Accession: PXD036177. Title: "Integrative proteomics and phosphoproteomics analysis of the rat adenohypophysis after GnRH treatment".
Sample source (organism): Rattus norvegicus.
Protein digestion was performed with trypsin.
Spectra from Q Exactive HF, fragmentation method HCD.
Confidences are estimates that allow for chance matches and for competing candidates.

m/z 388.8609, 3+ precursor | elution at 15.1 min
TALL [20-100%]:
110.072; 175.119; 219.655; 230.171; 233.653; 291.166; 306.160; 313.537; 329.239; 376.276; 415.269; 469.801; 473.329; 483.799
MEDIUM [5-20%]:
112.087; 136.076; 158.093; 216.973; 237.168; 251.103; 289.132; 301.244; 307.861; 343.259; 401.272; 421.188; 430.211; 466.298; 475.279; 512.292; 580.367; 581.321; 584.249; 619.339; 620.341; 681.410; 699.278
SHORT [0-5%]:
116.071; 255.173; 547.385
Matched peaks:
y1 175.119
y2 306.160
y3 421.188
y4 584.249
y5 699.278
b1 329.239
b2 466.298
b2(2+) 233.653
b3 581.321
b3(2+) 291.166
b5(2+) 430.211
y1-17 158.093
y2-17 289.132
a1 301.244
imm(H) 110.072
imm(R-17) 112.087
imm(Y) 136.076
tag ion 230.171
Match: [TMT6plex]-VHDYDMR
ID confidence: 0.99
Mass error: +1.1 ppm; Backbone bonds with an ion: 6 of 6; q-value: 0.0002; Neutral mass: 1163.561 Da